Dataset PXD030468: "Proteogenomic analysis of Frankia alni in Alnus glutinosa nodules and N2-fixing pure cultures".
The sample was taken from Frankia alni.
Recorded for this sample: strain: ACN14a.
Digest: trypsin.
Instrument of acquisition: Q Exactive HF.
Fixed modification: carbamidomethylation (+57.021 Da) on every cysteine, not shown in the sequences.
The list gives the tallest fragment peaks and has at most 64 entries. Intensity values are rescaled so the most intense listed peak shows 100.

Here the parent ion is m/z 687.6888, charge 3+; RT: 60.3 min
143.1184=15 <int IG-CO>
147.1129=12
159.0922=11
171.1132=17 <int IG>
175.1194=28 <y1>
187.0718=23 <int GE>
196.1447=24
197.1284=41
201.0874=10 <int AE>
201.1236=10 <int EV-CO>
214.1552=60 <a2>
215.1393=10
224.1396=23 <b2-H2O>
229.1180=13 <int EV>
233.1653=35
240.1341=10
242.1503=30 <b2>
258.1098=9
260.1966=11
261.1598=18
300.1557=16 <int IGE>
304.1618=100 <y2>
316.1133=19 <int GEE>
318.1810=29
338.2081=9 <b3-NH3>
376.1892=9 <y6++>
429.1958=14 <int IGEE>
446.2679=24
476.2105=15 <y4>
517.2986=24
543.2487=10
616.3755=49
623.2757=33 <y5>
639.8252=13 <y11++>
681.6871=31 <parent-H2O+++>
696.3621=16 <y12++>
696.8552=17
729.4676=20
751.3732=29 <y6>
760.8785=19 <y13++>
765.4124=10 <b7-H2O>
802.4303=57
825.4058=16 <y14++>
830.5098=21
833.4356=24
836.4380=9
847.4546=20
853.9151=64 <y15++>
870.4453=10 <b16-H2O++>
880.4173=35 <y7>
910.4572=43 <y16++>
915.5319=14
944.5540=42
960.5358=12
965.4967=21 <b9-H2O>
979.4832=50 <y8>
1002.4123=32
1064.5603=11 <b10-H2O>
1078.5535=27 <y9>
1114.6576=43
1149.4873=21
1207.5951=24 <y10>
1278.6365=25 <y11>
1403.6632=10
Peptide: QIIGEELAEVVEKFGDER
Estimated confidence: secure
PTMs: none; Elemental formula: C90H145N23O32; Calculated monoisotopic mass: 2060.0426 Da; Error: +1.0 ppm; Intensity explained: 57%; Backbone bonds with an ion: 15 of 17; Protein match: DNA gyrase subunit A (gyrA, Q0RUP1); Location: 474-491; Species: Frankia alni; Measured neutral mass: 2060.045 Da